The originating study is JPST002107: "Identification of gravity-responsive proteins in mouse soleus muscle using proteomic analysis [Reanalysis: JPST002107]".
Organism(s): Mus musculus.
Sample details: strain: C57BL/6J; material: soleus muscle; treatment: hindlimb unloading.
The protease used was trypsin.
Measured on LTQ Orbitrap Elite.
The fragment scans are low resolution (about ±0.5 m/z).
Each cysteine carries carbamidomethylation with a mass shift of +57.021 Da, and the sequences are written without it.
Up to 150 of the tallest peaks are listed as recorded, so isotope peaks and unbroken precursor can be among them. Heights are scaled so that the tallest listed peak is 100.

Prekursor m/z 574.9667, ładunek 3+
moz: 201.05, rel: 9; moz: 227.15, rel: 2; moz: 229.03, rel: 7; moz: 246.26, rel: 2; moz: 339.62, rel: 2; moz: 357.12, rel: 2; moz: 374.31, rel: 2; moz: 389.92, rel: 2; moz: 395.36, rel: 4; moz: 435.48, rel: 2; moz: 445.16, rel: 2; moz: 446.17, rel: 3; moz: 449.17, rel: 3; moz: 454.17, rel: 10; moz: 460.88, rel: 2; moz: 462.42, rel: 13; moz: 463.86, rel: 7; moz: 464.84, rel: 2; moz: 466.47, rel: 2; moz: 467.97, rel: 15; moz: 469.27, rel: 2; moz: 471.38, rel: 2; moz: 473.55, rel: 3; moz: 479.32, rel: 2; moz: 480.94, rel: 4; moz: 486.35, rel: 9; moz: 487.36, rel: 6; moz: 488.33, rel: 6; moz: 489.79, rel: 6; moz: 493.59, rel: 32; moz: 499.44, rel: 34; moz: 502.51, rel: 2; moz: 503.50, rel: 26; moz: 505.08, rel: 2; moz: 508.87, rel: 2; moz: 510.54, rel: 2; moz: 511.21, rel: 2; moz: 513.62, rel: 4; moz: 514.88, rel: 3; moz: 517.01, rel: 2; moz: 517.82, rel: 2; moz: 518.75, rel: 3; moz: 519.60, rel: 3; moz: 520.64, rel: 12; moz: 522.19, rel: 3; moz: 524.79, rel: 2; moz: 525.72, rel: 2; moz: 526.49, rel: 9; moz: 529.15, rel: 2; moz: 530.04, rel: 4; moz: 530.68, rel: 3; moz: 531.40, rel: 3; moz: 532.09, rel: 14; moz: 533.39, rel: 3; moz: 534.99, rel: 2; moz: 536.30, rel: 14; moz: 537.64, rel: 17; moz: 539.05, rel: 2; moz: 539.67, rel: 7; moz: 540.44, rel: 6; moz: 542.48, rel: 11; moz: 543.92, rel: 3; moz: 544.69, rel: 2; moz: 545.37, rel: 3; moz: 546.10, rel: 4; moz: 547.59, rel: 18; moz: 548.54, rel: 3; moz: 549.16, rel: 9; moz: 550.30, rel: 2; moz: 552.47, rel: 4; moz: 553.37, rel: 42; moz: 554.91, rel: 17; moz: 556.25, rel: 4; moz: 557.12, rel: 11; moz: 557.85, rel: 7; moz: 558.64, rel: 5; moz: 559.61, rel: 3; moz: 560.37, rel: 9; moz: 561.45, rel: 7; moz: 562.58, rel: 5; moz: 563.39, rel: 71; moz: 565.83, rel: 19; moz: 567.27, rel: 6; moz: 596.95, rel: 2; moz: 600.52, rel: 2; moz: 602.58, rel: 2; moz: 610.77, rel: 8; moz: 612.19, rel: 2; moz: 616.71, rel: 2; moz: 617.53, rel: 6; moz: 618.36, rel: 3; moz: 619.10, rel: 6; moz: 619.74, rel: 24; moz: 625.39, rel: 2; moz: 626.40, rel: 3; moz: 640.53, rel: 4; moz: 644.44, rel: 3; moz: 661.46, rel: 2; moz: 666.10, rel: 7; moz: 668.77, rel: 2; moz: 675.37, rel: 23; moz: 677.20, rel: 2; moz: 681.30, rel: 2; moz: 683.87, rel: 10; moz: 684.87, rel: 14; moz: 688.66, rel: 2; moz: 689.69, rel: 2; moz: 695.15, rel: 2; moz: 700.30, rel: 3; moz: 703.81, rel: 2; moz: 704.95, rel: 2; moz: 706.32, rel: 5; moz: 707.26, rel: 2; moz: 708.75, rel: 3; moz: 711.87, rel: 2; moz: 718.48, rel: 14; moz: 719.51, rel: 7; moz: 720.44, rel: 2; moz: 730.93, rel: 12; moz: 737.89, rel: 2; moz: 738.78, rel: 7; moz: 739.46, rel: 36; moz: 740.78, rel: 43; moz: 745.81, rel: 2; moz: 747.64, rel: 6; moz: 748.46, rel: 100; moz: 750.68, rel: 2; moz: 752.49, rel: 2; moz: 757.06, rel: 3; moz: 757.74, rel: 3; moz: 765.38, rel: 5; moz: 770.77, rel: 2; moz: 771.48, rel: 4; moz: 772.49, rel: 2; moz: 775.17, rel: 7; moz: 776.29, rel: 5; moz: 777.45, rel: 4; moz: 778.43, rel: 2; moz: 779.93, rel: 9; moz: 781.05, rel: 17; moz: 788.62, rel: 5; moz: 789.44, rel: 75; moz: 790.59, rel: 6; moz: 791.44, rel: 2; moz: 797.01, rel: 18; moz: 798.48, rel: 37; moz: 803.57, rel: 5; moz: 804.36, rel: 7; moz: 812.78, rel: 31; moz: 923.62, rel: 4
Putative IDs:
#1 EPFLKKTMSTGQEAR, probability 0.99
Modifications: none; Theoretical neutral mass: 1721.8771 Da; Explained intensity: 19%; Bonds covered: 5 of 14; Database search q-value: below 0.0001; Taxon: Mus musculus; Measured neutral mass: 1721.878 Da; Order taken from the database: E1-K5, K6-M8, S9-T10, Q12-E13, A14-R15
Assigned peaks: b13+++ 493.59, y4+ 503.50, b9++ or y14+++ 532.09, y10++ 554.91, y5+ 560.37, b13++ 739.46, y7+ 748.46